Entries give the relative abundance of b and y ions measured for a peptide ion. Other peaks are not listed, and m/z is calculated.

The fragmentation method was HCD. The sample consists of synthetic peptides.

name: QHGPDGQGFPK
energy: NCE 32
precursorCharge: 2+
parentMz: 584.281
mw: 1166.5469
data:
- [147.113, 13, "y1"]
- [244.166, 100, "y2"]
- [266.125, 17, "b2"]
- [323.146, 6, "b3"]
- [391.234, 6, "y3"]
- [448.255, 9, "y4"]
- [520.251, 24, "y10++"]
- [592.247, 2, "b6"]
- [633.336, 25, "y6"]
- [748.362, 3, "y7"]
- [777.327, 2, "b8"]
- [845.415, 26, "y8"]
- [902.437, 91, "y9"]
- [924.396, 6, "b9"]
- [1021.449, 3, "b10"]
- [1039.496, 2, "y10"]

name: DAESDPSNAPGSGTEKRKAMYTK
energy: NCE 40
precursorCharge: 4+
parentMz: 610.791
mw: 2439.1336
data:
- [147.113, 17, "y1"]
- [187.071, 48, "b2"]
- [248.160, 26, "y2"]
- [316.114, 19, "b3"]
- [403.146, 4, "b4"]
- [411.224, 13, "y3"]
- [513.300, 6, "y8++"]
- [518.173, 12, "b5"]
- [518.608, 11, "y14+++"]
- [542.264, 6, "y4"]
- [613.301, 6, "y5"]
- [615.226, 2, "b6"]
- [641.663, 3, "y18+++"]
- [656.856, 7, "y11++"]
- [700.372, 15, "y12++"]
- [702.258, 4, "b7"]
- [728.882, 39, "y13++"]
- [777.409, 100, "y14++"]
- [812.927, 11, "y15++"]
- [816.301, 4, "b8"]
- [869.949, 5, "y16++"]
- [897.497, 7, "y7"]
- [913.465, 12, "y17++"]
- [961.991, 3, "y18++"]
- [1025.592, 7, "y8"]
- [1312.704, 3, "y11"]
- [1456.758, 3, "y13"]

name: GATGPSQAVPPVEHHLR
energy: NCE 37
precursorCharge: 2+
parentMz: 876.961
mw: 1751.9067
data:
- [175.119, 6, "y1"]
- [230.114, 2, "b3"]
- [287.135, 2, "b4"]
- [288.203, 3, "y2"]
- [384.188, 9, "b5"]
- [425.262, 5, "y3"]
- [471.220, 2, "b6"]
- [492.772, 4, "y8++"]
- [562.321, 16, "y4"]
- [670.315, 3, "b8"]
- [691.363, 3, "y5"]
- [790.432, 1, "y6"]
- [887.485, 8, "y7"]
- [984.537, 100, "y8"]
- [1083.606, 13, "y9"]
- [1154.643, 12, "y10"]
- [1282.702, 2, "y11"]
- [1369.734, 2, "y12"]

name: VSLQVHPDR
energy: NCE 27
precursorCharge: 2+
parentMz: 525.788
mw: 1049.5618
data:
- [175.119, 19, "y1"]
- [187.108, 16, "b2"]
- [262.632, 2, "y4++"]
- [290.146, 3, "y2"]
- [300.192, 3, "b3"]
- [312.167, 3, "y5++"]
- [376.196, 15, "y6++"]
- [387.199, 81, "y3"]
- [428.250, 35, "b4"]
- [432.738, 73, "y7++"]
- [476.254, 75, "y8++"]
- [524.258, 100, "y4"]
- [527.319, 16, "b5"]
- [623.326, 63, "y5"]
- [664.378, 31, "b6"]
- [751.385, 44, "y6"]
- [864.469, 18, "y7"]
- [876.457, 7, "b8"]
- [951.501, 11, "y8"]

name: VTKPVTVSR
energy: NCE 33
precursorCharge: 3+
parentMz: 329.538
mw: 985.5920
data:
- [175.119, 22, "y1"]
- [201.123, 6, "b2"]
- [262.151, 24, "y2"]
- [329.698, 10, "y6++"]
- [361.219, 23, "y3"]
- [393.745, 1, "y7++"]
- [426.271, 2, "b4"]
- [462.267, 50, "y4"]
- [561.336, 19, "y5"]
- [658.388, 100, "y6"]

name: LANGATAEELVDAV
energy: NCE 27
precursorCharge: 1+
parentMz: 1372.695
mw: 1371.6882
data:
- [528.278, 20, "b6"]
- [599.315, 12, "b7"]
- [728.357, 41, "b8"]
- [857.400, 100, "b9"]
- [970.484, 71, "b10"]
- [1069.552, 35, "b11"]
- [1184.579, 32, "b12"]

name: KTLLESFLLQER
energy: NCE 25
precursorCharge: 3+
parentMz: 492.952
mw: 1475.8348
data:
- [175.119, 4, "y1"]
- [216.614, 2, "y3++"]
- [273.156, 15, "y4++"]
- [304.162, 11, "y2"]
- [329.698, 10, "y5++"]
- [336.700, 1, "b6++"]
- [343.234, 2, "b3"]
- [403.232, 3, "y6++"]
- [410.234, 2, "b7++"]
- [432.220, 64, "y3"]
- [456.318, 5, "b4"]
- [466.776, 2, "b8++"]
- [545.304, 100, "y4"]
- [585.361, 9, "b5"]
- [658.388, 39, "y5"]
- [672.393, 22, "b6"]
- [805.457, 4, "y6"]
- [819.461, 46, "b7"]
- [892.489, 3, "y7"]
- [932.545, 21, "b8"]
- [1045.629, 1, "b9"]

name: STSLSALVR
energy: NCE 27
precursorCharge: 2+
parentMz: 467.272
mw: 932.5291
data:
- [175.119, 7, "y1"]
- [189.087, 40, "b2"]
- [274.187, 6, "y2"]
- [276.119, 8, "b3"]
- [329.716, 2, "y6++"]
- [373.232, 1, "y7++"]
- [387.271, 11, "y3"]
- [389.203, 2, "b4"]
- [423.756, 2, "y8++"]
- [458.309, 16, "y4"]
- [476.235, 1, "b5"]
- [545.341, 98, "y5"]
- [658.425, 30, "y6"]
- [745.457, 100, "y7"]
- [846.504, 1, "y8"]

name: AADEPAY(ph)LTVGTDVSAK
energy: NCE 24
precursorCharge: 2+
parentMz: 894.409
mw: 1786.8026
data:
- [147.113, 2, "y1"]
- [218.150, 1, "y2"]
- [258.108, 5, "b3"]
- [305.182, 3, "y3"]
- [387.151, 8, "b4"]
- [404.250, 3, "y4"]
- [519.277, 3, "y5"]
- [555.241, 1, "b6"]
- [677.346, 20, "y7"]
- [701.337, 100, "y13++"]
- [765.858, 7, "y14++"]
- [776.415, 6, "y8"]
- [798.271, 8, "b7"]
- [823.371, 3, "y15++"]
- [877.463, 13, "y9"]
- [911.355, 6, "b8"]
- [990.547, 12, "y10"]
- [1012.402, 3, "b9"]
- [1111.471, 3, "b10"]
- [1233.576, 5, "y11"]
- [1304.613, 4, "y12"]
- [1401.666, 22, "y13"]

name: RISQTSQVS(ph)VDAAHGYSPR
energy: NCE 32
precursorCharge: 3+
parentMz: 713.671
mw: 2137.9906
data:
- [175.119, 16, "y1"]
- [272.172, 12, "y2"]
- [358.677, 91, "y6++"]
- [394.196, 20, "y7++"]
- [429.714, 41, "y8++"]
- [485.283, 9, "b4"]
- [487.228, 16, "y9++"]
- [522.267, 18, "y4"]
- [536.762, 9, "y10++"]
- [579.289, 100, "y5"]
- [586.331, 16, "b5"]
- [673.363, 18, "b6"]
- [716.347, 77, "y6"]
- [787.385, 28, "y7"]
- [801.421, 41, "b7"]
- [858.422, 24, "y8"]
- [900.490, 14, "b8"]
- [973.449, 42, "y9"]

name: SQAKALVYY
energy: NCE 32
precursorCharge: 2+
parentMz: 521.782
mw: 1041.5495
data:
- [182.081, 100, "y1"]
- [216.098, 32, "b2"]
- [287.135, 16, "b3"]
- [345.145, 66, "y2"]
- [415.230, 8, "b4"]
- [486.267, 18, "b5"]
- [599.351, 37, "b6"]
- [698.420, 56, "b7"]
- [756.429, 3, "y6"]
- [827.466, 6, "y7"]
- [861.483, 10, "b8"]

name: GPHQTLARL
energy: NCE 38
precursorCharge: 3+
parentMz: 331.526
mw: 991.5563
data:
- [132.102, 2, "y1"]
- [155.081, 1, "b2"]
- [210.603, 2, "b4++"]
- [288.203, 11, "y2"]
- [292.140, 12, "b3"]
- [359.240, 100, "y3"]
- [420.199, 4, "b4"]
- [472.324, 16, "y4"]
- [521.247, 1, "b5"]
- [573.372, 3, "y5"]
- [701.430, 2, "y6"]

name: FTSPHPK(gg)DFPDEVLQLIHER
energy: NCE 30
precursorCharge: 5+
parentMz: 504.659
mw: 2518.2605
data:
- [175.119, 14, "y1"]
- [249.123, 26, "b2"]
- [277.656, 6, "y4++"]
- [285.637, 3, "b5++"]
- [303.515, 6, "y7+++"]
- [304.162, 16, "y2"]
- [334.198, 12, "y5++"]
- [336.538, 2, "y8+++"]
- [391.189, 3, "b9+++"]
- [398.227, 28, "y6++"]
- [423.540, 2, "b10+++"]
- [441.220, 75, "y3"]
- [450.245, 22, "y11+++"]
- [454.769, 100, "y7++"]
- [461.882, 2, "b11+++"]
- [504.303, 69, "y8++"]
- [512.746, 4, "b8++"]
- [554.305, 69, "y4"]
- [568.825, 20, "y9++"]
- [570.267, 12, "b5"]
- [586.280, 14, "b9++"]
- [618.323, 2, "y14+++"]
- [626.338, 28, "y10++"]
- [650.674, 8, "y15+++"]
- [667.389, 90, "y5"]
- [674.865, 20, "y11++"]
- [692.320, 13, "b11++"]
- [696.360, 2, "y16+++"]
- [728.711, 9, "y17+++"]
- [756.841, 14, "b12++"]
- [795.447, 50, "y6"]
- [908.531, 24, "y7"]
- [975.508, 6, "y15++"]
- [1007.600, 3, "y8"]
- [1024.485, 10, "b8"]
- [1171.553, 6, "b9"]